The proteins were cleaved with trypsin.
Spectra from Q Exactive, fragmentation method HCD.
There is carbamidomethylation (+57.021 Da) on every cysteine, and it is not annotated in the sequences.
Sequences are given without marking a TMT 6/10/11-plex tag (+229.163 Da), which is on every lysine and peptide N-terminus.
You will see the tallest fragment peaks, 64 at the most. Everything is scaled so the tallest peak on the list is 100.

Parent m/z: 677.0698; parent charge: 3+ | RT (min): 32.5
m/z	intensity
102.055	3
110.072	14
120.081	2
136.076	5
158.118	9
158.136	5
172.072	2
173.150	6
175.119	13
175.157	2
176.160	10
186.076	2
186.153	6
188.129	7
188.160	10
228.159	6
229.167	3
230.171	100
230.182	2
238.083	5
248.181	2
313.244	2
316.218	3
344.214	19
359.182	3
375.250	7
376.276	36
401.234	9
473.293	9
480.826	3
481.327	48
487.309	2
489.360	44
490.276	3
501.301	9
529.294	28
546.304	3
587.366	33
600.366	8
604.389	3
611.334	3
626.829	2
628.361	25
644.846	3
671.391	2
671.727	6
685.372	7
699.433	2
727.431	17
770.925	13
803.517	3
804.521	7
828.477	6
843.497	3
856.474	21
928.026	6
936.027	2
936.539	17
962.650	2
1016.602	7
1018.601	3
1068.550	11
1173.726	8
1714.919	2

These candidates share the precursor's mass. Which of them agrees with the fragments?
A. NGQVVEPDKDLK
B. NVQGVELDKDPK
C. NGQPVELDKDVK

Candidate A.

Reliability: almost certain
Matched peaks: immonium E = 102.055, tag ion = 230.171, a1 = 316.218, b1 = 344.214, y1 = 376.276, b2 = 401.234, DK internal = 473.293, y4^2 = 481.327, y2 = 489.360, a3 = 501.301, b3 = 529.294, y6^2 = 587.366, a4 = 600.366, y3 = 604.389, b4-NH3 = 611.334, b4 = 628.361, prec-NH3^3 = 671.391, PDKD internal = 685.372, a5 = 699.433, b5 = 727.431, b10^2 = 770.925, a6 = 828.477, y11^2 = 843.497, b6 = 856.474, b8 = 1068.550, y6 = 1173.726